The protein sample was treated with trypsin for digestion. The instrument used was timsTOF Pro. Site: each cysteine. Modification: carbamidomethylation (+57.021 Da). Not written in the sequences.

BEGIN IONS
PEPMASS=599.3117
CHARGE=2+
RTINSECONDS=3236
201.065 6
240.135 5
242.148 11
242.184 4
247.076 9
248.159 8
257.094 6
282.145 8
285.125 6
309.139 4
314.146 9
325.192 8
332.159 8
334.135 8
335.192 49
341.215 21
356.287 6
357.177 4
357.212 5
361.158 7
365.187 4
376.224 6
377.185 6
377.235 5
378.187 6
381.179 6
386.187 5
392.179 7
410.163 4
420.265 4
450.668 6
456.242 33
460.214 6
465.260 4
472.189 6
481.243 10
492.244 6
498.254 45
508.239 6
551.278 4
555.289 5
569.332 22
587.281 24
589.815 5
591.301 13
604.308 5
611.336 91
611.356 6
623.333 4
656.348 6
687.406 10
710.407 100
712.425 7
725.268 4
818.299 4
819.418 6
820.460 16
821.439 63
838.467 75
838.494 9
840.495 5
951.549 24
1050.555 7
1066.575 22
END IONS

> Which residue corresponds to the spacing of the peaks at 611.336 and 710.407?
A gap of 99.071 fits valine (V), residue mass 99.068.

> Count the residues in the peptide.
Number of residues: 10.

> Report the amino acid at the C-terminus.
Lysine [K].

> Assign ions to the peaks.
ion	m/z
internal IQ	242.148
b2	247.076
y2	248.159
a3	332.159
y3	335.192
internal IQV	341.215
internal DIQ	357.177
internal VIY	376.224
internal DIQV	456.242
y4	498.254
b5	587.281
y5	611.336
y6	710.407
y7-18	820.460
y7-17	821.439
y7	838.467
y8	951.549
y9	1066.575

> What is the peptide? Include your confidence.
{"MDIQVIYSTK": "99%"}

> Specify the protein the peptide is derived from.
Metalloproteinase inhibitor 3-like isoform X1 (LOC113054935, A0A6P6KW45, Carassius auratus), residues 79 to 88.

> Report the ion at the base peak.
The annotation at m/z 710.407 is y6, which stands for the last 6 residues (VIYSTK), charge 1+.

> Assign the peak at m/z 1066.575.
m/z 1066.575 is y9: the last 9 residues (DIQVIYSTK), charge 1+.